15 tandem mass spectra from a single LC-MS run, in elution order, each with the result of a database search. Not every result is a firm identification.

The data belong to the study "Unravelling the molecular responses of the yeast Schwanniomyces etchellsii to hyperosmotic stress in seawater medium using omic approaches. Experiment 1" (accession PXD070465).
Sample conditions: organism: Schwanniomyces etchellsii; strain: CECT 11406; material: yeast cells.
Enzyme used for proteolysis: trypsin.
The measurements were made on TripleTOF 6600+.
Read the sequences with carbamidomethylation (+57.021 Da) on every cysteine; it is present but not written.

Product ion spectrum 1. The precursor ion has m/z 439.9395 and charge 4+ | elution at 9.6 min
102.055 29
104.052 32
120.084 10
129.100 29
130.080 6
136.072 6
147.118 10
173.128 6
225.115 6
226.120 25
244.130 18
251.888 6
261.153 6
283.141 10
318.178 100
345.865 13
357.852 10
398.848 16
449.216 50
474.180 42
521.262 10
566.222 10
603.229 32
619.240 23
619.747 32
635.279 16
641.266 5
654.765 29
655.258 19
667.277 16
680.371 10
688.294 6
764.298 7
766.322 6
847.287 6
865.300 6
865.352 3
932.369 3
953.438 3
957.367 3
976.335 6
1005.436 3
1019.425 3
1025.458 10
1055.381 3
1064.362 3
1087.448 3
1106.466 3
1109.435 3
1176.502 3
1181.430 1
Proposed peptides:
1. KDDDEEDKFDAMGNK - very strong, 99%
Calculated monoisotopic mass: 1755.7258 Da
Marked peaks:
m/z 102.055: imm(E)
m/z 104.052: imm(M)
m/z 129.100: y1-H2O
m/z 225.115: y4(2+)
m/z 226.120: b2-H2O
m/z 244.130: b2
m/z 261.153: y2
m/z 318.178: y3
m/z 449.216: y4
m/z 474.180: b4
m/z 603.229: b5
m/z 619.240: b10(2+)
m/z 619.747: b10(2+) 13C
m/z 635.279: y6
m/z 654.765: b11(2+)
m/z 847.287: b7
m/z 957.367: b8-H2O
m/z 1025.458: y9

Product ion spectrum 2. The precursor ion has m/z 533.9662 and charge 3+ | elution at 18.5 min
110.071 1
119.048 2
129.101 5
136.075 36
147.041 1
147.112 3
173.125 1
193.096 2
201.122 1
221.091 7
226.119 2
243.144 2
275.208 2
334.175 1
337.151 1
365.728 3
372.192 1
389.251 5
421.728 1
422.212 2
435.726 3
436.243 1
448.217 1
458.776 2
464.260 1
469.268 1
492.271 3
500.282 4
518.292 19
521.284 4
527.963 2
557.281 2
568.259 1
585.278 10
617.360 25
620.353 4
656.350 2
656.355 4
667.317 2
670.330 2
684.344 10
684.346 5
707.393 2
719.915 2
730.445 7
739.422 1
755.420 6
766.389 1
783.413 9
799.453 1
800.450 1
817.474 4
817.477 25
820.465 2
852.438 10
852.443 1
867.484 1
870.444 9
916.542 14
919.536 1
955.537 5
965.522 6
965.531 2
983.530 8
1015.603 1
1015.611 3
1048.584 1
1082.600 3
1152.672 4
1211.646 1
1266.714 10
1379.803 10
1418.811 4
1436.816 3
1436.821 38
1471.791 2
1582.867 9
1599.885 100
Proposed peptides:
1. YGLNHVVSLVENKK - very strong, 99%
Calculated monoisotopic mass: 1598.8780 Da
Marked peaks:
m/z 110.071: imm(H)
m/z 129.101: y1-H2O
m/z 136.075: imm(Y)
m/z 147.112: y1
m/z 193.096: a2
m/z 201.122: int SL
m/z 221.091: b2
m/z 243.144: int NK
m/z 275.208: y2
m/z 334.175: b3
m/z 365.728: y6(2+)
m/z 389.251: y3
m/z 422.212: int GLNH
m/z 435.726: b8(2+)
m/z 448.217: b4
m/z 458.776: y8(2+)
m/z 464.260: int LNHV
m/z 492.271: b9(2+)
m/z 500.282: y4-H2O
m/z 518.292: y4
m/z 527.963: precursor-H2O(3+)
m/z 557.281: a5
m/z 585.278: b5
m/z 617.360: y5
m/z 656.350: a6
m/z 667.317: b6-NH3
m/z 684.346: b6
m/z 730.445: y6
m/z 755.420: a7
m/z 766.389: b7-NH3
m/z 783.413: b7
m/z 800.450: y7-NH3
m/z 817.477: y7
m/z 852.438: b8-H2O
m/z 870.444: b8
m/z 916.542: y8
m/z 955.537: a9
m/z 965.522: b9-H2O
m/z 983.530: b9
m/z 1015.611: y9
m/z 1082.600: b10
m/z 1152.672: y10
m/z 1211.646: b11
m/z 1266.714: y11
m/z 1379.803: y12
m/z 1418.811: y13-H2O
m/z 1436.821: y13
m/z 1599.885: precursor

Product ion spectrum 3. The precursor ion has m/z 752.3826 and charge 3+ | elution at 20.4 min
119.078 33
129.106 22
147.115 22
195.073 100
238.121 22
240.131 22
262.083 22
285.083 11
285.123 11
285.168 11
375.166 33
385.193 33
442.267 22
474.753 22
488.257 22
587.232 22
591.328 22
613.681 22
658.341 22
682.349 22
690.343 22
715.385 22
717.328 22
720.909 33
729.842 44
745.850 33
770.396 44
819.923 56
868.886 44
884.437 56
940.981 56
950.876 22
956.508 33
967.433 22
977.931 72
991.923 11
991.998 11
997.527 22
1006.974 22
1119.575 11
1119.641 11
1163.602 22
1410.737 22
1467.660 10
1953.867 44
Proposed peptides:
1. TCLLEVENDPTQLRTPSPGK - strong, 90%
Calculated monoisotopic mass: 2254.1263 Da
Marked peaks:
m/z 147.115: y1
m/z 262.083: b2
m/z 375.166: b3
m/z 488.257: b4
m/z 591.328: y11(2+)
m/z 770.396: y14(2+)
m/z 819.923: y15(2+)
m/z 884.437: y16(2+)
m/z 940.981: y17(2+)
m/z 997.527: y18(2+)
m/z 1410.737: y13

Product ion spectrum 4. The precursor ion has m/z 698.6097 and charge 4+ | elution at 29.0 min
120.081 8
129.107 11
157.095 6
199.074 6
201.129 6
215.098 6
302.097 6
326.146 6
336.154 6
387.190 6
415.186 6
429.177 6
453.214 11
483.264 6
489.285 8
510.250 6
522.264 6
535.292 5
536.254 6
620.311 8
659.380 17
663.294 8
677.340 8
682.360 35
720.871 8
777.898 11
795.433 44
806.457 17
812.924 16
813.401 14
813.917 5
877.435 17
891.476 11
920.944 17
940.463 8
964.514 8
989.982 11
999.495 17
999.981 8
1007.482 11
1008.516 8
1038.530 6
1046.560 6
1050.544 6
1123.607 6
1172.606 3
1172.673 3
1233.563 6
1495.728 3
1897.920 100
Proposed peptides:
1. KTAYAFLVGSEALYRDDLSASDLASK - strong, 90%
Calculated monoisotopic mass: 2790.4076 Da
Marked peaks:
m/z 120.081: imm(F)
m/z 336.154: int TAY
m/z 387.190: int DLSA
m/z 453.214: int AYAF
m/z 535.292: b5
m/z 682.360: b6
m/z 795.433: b7
m/z 812.924: y15(2+)
m/z 877.435: y16(2+)
m/z 891.476: y9
m/z 920.944: y17(2+)
m/z 940.463: y18-H2O(2+)
m/z 989.982: y19-H2O(2+)
m/z 1897.920: y18

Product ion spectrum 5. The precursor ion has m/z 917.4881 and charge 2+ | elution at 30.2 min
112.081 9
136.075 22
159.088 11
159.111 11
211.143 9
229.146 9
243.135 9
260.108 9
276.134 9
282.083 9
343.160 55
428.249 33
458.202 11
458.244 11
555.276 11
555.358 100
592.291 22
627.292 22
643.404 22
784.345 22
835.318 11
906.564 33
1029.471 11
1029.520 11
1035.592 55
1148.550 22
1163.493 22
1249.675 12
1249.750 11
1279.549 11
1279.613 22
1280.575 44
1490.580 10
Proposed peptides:
1. LNDIEDVETHLPGLLR - strong, 90%
Calculated monoisotopic mass: 1832.9632 Da
Marked peaks:
m/z 211.143: int LP
m/z 243.135: int IE
m/z 343.160: b3
m/z 555.358: y5
m/z 1029.471: b9
m/z 1035.592: y9
m/z 1249.675: y11
m/z 1279.613: b11

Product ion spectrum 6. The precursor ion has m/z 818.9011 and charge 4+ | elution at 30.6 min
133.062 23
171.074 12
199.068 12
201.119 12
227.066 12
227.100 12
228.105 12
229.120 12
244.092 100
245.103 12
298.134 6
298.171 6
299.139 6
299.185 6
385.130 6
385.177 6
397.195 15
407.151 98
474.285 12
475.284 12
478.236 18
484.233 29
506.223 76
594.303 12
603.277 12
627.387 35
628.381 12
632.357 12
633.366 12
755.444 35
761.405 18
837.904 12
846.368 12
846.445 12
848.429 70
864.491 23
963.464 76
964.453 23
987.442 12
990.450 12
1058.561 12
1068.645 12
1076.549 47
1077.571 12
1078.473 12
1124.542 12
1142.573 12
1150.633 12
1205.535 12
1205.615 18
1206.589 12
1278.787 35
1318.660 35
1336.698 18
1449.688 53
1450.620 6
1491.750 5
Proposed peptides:
1. DQYVPEVSALDLSHTNGQLELDSESADLVK - strong, 90%
Calculated monoisotopic mass: 3271.5732 Da
Marked peaks:
m/z 227.066: b2-NH3
m/z 244.092: b2
m/z 407.151: b3
m/z 474.285: y4
m/z 506.223: b4
m/z 594.303: y11-H2O(2+)
m/z 603.277: b5
m/z 632.357: y6
m/z 761.405: y7
m/z 848.429: y8
m/z 963.464: y9
m/z 1076.549: y10
m/z 1142.573: y21(2+)
m/z 1318.660: y12

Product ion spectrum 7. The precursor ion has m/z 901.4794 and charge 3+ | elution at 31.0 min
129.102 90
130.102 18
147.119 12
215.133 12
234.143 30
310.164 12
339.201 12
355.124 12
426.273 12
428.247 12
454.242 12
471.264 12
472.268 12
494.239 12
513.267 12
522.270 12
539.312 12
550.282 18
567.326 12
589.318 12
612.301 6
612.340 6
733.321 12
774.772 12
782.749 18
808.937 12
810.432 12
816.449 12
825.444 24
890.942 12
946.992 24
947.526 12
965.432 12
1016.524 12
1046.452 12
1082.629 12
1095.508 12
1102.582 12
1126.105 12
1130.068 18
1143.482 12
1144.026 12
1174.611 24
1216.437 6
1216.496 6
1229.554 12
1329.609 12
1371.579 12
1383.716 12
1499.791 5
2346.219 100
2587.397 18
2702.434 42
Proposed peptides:
1. DIKPENLLYTPIEFRPSMNPISK - strong, 90%
Calculated monoisotopic mass: 2701.4149 Da
Marked peaks:
m/z 129.102: y1-H2O
m/z 234.143: y2
m/z 339.201: b3-H2O
m/z 426.273: y4-H2O
m/z 808.937: y14(2+)
m/z 810.432: b7
m/z 825.444: y21(3+)
m/z 946.992: y16(2+)
m/z 1130.068: b19(2+)
m/z 2346.219: y20
m/z 2587.397: y22

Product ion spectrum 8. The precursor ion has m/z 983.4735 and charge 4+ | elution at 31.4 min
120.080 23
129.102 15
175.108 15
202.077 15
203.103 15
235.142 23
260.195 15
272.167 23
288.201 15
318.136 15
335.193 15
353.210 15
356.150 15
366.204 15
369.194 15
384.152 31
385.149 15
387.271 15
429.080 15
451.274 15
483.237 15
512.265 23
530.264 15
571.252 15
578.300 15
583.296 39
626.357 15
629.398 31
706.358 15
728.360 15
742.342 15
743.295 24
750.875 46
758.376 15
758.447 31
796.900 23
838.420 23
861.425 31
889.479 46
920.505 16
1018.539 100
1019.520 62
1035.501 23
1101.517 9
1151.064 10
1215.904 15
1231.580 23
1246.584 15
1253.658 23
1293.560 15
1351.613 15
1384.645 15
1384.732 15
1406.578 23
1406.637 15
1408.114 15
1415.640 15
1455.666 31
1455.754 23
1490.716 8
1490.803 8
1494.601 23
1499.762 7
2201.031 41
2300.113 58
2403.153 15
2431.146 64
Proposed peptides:
1. TTDVTGTLRFPAGEGVDHSQMVMPGDNVEMEIELVR - strong, 90%
Calculated monoisotopic mass: 3929.8598 Da
Marked peaks:
m/z 120.080: imm(F)
m/z 175.108: a2
m/z 203.103: b2
m/z 384.152: int PGDN
m/z 387.271: y3
m/z 629.398: y5
m/z 750.875: y13(2+)
m/z 758.447: y6
m/z 889.479: y7
m/z 1018.539: y8
m/z 1035.501: b20(2+)
m/z 1101.517: b31(3+)
m/z 2201.031: b21
m/z 2300.113: b22
m/z 2403.153: a23
m/z 2431.146: b23

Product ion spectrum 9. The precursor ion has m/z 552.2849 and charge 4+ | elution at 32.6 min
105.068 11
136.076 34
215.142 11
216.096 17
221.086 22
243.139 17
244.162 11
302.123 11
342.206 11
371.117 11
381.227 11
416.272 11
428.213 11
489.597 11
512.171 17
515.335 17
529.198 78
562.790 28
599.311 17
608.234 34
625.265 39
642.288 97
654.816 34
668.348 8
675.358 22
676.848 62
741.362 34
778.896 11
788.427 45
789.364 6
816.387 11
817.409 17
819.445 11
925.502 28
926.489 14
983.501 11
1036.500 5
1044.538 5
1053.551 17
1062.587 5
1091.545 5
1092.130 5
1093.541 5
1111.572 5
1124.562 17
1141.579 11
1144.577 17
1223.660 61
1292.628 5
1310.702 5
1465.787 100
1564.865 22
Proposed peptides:
1. NGDQNLVLEVAQHLGENTVR - strong, 90%
Calculated monoisotopic mass: 2205.1138 Da
Marked peaks:
m/z 342.206: int VLE
m/z 428.213: int EVAQ
m/z 512.171: b5-NH3
m/z 529.198: b5
m/z 562.790: y10(2+)
m/z 625.265: b6-NH3
m/z 642.288: b6
m/z 668.348: y12-NH3(2+)
m/z 675.358: y6
m/z 676.848: y12(2+)
m/z 741.362: b7
m/z 788.427: y7
m/z 925.502: y8
m/z 983.501: b9
m/z 1036.500: y9-NH3
m/z 1053.551: y9
m/z 1124.562: y10
m/z 1223.660: y11
m/z 1465.787: y13
m/z 1564.865: y14

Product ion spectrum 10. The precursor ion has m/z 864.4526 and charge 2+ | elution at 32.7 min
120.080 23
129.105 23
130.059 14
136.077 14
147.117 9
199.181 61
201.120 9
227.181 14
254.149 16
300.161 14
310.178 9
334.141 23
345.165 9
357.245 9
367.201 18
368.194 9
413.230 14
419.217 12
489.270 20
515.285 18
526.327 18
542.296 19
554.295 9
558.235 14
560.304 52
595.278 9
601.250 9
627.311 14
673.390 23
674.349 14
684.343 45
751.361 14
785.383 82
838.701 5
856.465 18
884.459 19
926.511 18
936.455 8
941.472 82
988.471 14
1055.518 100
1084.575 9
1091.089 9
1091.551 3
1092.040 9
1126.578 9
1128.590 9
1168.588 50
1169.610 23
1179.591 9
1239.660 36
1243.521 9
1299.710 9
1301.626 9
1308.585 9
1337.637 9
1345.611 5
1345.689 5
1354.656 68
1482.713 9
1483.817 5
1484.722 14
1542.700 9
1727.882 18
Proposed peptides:
1. LLFDALNGVTGPYGYK - very strong, 99%
Calculated monoisotopic mass: 1726.8930 Da
Marked peaks:
m/z 120.080: imm(F)
m/z 136.077: imm(Y)
m/z 199.181: a2
m/z 310.178: y2
m/z 334.141: int FDA
m/z 367.201: y3
m/z 489.270: b4
m/z 542.296: b5-H2O
m/z 560.304: b5
m/z 627.311: y5
m/z 673.390: b6
m/z 684.343: y6
m/z 751.361: y14(2+)
m/z 785.383: y7
m/z 884.459: y8
m/z 926.511: b9-NH3
m/z 941.472: y9
m/z 1055.518: y10
m/z 1084.575: b11-NH3
m/z 1168.588: y11
m/z 1239.660: y12
m/z 1337.637: y13-NH3
m/z 1354.656: y13
m/z 1484.722: y14-NH3

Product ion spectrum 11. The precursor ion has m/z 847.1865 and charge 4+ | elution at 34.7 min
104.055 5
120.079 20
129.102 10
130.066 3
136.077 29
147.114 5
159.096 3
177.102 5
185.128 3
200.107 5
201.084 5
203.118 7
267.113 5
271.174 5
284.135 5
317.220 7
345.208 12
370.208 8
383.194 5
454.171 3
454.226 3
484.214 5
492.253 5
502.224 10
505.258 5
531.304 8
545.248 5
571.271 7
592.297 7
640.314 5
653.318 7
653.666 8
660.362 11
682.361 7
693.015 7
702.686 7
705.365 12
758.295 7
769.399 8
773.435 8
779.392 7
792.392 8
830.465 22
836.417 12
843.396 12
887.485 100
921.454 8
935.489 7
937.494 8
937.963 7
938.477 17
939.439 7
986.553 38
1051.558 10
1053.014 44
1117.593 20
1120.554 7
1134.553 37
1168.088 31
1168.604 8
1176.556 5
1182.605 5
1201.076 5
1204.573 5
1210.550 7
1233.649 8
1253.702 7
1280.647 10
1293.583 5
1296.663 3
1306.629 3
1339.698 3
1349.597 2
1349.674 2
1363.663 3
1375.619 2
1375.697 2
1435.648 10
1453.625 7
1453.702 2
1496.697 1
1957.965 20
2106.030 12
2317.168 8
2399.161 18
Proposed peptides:
1. AGAVAPADVWIPAGNTGMEPGKTSFFQALGVPTK - weak, 60%
Marked peaks:
m/z 104.055: imm(M)
m/z 120.079: imm(F)
m/z 129.102: y1-H2O
m/z 147.114: y1
m/z 200.107: b3
m/z 345.208: y3
m/z 370.208: b5
m/z 653.318: b8
m/z 938.477: b10
m/z 1051.558: b11
m/z 1168.088: y23(2+)
m/z 1204.573: b25-H2O(2+)
m/z 2317.168: y23-H2O
Likely also present: SFKEVLEGKYDHLPENAFYMVGGIEDVVAK, charge 4, m/z 846.93; its peaks: y3 317.220, y7 773.435, y8 830.465, y9 887.485, y10 986.553, y11 1117.593, b17 1957.965

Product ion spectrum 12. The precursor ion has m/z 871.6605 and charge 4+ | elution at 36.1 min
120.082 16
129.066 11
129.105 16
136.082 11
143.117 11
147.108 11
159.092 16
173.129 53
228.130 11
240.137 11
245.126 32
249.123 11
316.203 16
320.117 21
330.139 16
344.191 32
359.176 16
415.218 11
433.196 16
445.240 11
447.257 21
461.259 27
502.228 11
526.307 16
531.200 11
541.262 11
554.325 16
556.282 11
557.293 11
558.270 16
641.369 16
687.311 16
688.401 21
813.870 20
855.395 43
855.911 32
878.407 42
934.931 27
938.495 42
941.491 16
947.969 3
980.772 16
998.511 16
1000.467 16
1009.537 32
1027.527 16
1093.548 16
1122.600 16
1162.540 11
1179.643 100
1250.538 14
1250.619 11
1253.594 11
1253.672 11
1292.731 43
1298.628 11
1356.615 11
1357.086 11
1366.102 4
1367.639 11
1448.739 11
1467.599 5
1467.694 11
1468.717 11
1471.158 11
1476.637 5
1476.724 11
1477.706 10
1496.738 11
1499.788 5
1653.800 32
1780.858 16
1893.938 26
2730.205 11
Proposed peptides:
1. TVPFVPISGWNGDNMIEASTNCPWYKGWEK - strong, 90%
Calculated monoisotopic mass: 3482.6064 Da
Marked peaks:
m/z 120.082: imm(F)
m/z 159.092: imm(W)
m/z 173.129: a2
m/z 359.176: int NMI
m/z 445.240: b4
m/z 502.228: y4-NH3
m/z 526.307: b5-H2O
m/z 641.369: b6
m/z 813.870: y13(2+)
m/z 878.407: y14(2+)
m/z 934.931: y15(2+)
m/z 980.772: y25(3+)
m/z 1000.467: y16(2+)
m/z 1093.548: y8
m/z 1253.594: y9
m/z 1357.086: y23-NH3(2+)
m/z 1367.639: y10
m/z 1467.694: b14-NH3
m/z 2730.205: y23

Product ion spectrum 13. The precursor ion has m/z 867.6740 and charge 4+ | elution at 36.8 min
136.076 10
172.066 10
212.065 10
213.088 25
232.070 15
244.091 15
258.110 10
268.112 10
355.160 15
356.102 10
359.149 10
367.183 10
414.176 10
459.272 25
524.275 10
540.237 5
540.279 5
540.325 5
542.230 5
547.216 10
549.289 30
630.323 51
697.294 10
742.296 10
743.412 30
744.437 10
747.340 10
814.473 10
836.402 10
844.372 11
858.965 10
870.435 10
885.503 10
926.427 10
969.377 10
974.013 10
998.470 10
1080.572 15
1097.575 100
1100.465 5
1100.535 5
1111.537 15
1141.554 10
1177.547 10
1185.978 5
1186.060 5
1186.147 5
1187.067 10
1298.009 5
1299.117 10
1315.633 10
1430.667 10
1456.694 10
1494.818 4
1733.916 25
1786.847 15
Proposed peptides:
1. NNTTTSLEHLGFNLEDVLDQEPDAALGNGGLGR - strong, 90%
Calculated monoisotopic mass: 3466.6601 Da
Marked peaks:
m/z 212.065: b2-NH3
m/z 213.088: int PD
m/z 258.110: int QE
m/z 355.160: int QEP
m/z 459.272: y5
m/z 540.279: y12-H2O(2+)
m/z 549.289: y12(2+)
m/z 630.323: y7
m/z 743.412: y8
m/z 836.402: b15(2+)
m/z 844.372: b8-NH3
m/z 885.503: y10
m/z 998.470: b9
m/z 1097.575: y12
m/z 1111.537: b10
m/z 1141.554: y22-H2O(2+)
m/z 1177.547: b21-NH3(2+)
m/z 1186.060: b21(2+)
m/z 1315.633: b12
m/z 1786.847: b16

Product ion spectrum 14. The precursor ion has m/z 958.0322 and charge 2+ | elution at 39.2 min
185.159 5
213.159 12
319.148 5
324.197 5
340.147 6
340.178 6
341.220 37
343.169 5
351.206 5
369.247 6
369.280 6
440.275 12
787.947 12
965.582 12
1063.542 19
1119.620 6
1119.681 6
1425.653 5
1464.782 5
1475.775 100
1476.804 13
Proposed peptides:
1. VIQVPTTLLAMVDSSVGGK - weak, 60%
Marked peaks:
m/z 213.159: b2
m/z 324.197: b3-NH3
m/z 341.220: b3
m/z 1063.542: y11
m/z 1475.775: y15

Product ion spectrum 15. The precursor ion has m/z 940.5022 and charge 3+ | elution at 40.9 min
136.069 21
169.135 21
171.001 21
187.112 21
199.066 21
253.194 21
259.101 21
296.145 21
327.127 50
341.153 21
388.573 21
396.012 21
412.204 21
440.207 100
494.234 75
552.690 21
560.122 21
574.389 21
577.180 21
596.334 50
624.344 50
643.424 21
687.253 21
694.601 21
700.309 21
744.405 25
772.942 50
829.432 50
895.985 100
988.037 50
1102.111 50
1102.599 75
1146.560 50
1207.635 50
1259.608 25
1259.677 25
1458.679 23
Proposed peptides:
1. ELYPNDLALPALIHILQNSSNDQIK - strong, 90%
Calculated monoisotopic mass: 2818.4865 Da
Marked peaks:
m/z 327.127: int PND
m/z 440.207: int PNDL
m/z 895.985: y16(2+)
m/z 988.037: y18(2+)
m/z 1102.111: b20(2+)
m/z 1146.560: y10
m/z 1207.635: y22(2+)
m/z 1259.677: y11